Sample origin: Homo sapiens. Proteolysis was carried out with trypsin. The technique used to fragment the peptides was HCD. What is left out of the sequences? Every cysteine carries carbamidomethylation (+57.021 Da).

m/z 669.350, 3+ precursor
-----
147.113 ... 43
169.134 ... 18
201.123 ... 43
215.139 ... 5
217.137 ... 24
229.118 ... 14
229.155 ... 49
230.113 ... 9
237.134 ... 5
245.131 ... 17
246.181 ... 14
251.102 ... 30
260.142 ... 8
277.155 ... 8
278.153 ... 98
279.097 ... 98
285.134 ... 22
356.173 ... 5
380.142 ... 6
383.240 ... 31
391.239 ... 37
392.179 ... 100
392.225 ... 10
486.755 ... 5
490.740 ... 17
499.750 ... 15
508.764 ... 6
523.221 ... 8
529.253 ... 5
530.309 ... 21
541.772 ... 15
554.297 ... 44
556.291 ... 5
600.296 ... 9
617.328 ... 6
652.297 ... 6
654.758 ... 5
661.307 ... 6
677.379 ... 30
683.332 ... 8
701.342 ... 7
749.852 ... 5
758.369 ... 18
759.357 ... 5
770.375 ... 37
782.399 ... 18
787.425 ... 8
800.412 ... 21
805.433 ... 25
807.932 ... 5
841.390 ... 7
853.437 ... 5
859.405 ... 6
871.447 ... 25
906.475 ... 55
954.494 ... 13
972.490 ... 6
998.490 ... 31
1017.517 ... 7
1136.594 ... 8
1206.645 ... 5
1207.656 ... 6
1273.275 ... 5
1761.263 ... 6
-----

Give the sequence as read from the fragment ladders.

The precursor ion at m/z 669.350 carries charge 3+, so its neutral mass is 2005.028 Da.

Starting from water plus a proton (19.018), the y series reads from the C-terminus:
y1 147.113: +128.095 = K
y2 246.181: +99.068 = V
y3 383.240: +137.059 = H
y4 530.309: +147.069 = F
y5 677.379: +147.070 = F
y6 805.433: +128.054 = Q
y7 906.475: +101.042 = T
Subtracting the last y ion from MH+: 1099.56 = a gap (residues unknown)

The b ladder begins at 1.007 (a proton) and is read from the N-terminus:
b2 245.131: +244.124 = possibly F + P, or L/I + M
b4 529.253: +284.122 = possibly F + H
b5 600.296: +71.043 = A
b6 701.342: +101.046 = T
b7 800.412: +99.070 = V
b8 871.447: +71.035 = A
b9 972.490: +101.043 = T

Given the precursor mass, the b ion at 972.490 and the y ion at 906.475 break bonds that are 128.08 apart: Q

Partial sequence: [244.124][284.122]ATVATQTQFFHVK.

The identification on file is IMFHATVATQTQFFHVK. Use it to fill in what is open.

IM weighs 244.125, for the gap of 244.124.
FH weighs 284.127, for the gap of 284.122.
Its calculated mass is 2005.024 Da, and the precursor gives 2005.028.

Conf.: near certain
Peak annotations: 147.113 [y1], 217.137 [a2], 229.155 [y2-NH3], 245.131 [b2], 246.181 [y2], 356.173 [internal FHA], 383.240 [y3], 486.755 [b9^2+], 508.764 [y8-H2O^2+], 529.253 [b4], 530.309 [y4], 541.772 [b10-H2O^2+], 600.296 [b5], 677.379 [y5], 683.332 [b6-H2O], 701.342 [b6], 782.399 [b7-H2O], 800.412 [b7], 805.433 [y6], 853.437 [b8-H2O], 871.447 [b8], 906.475 [y7], 954.494 [b9-H2O], 972.490 [b9], 1017.517 [y8-NH3]